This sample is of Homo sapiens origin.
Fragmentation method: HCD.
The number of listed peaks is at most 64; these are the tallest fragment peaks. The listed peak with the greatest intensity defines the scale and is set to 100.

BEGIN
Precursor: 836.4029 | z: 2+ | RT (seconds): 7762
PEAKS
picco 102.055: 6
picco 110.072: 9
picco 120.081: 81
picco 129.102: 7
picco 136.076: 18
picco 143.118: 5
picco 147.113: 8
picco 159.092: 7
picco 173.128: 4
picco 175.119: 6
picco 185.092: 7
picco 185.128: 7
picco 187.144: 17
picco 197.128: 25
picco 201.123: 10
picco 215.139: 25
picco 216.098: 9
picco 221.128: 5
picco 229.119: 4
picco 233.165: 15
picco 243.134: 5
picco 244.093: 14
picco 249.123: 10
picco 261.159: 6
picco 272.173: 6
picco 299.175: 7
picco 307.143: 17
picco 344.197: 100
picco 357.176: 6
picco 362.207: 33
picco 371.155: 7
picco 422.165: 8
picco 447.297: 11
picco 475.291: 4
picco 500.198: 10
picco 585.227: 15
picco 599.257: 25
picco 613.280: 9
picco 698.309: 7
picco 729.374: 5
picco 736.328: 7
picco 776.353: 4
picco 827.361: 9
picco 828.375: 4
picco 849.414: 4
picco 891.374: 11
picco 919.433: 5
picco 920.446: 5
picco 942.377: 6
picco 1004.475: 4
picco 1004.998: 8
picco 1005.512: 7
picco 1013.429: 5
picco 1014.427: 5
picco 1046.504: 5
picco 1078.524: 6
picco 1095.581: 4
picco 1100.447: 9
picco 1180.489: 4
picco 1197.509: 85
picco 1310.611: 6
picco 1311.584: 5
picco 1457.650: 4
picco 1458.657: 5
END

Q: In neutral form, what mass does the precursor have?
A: A neutral mass of 1670.791 Da follows from (m/z − 1.00728) × 2.

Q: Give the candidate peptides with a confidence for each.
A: LTFLPSADEIYDC[Carbamidomethyl]K
Confidence in the match: 99%

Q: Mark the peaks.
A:
imm E: 102.055
imm F: 120.081
y1-H2O: 129.102
imm Y: 136.076
y1: 147.113
PS internal: 185.092
a2: 187.144
b2-H2O: 197.128
b2: 215.139
TF-CO internal: 221.128
FL-CO internal: 233.165
EI internal: 243.134
TF internal: 249.123
FL internal: 261.159
y2: 307.143
b3-H2O: 344.197
b3: 362.207
PSAD internal: 371.155
y3: 422.165
a4: 447.297
b4: 475.291
PSADE internal: 500.198
y4: 585.227
y10++: 599.257
PSADEI internal: 613.280
y5: 698.309
y6: 827.361
y7: 942.377
y8: 1013.429
y8 isotope: 1014.427
y9: 1100.447
y10-NH3: 1180.489
y10: 1197.509
y11: 1310.611
y12: 1457.650
y12 isotope: 1458.657

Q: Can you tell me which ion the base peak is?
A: m/z 344.197 corresponds to b3-H2O, i.e. the first 3 residues (LTF), charge 1+ after loss of water.

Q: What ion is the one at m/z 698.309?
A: The signal at m/z 698.309 corresponds to y5, namely the last 5 residues (IYDCK), charge 1+.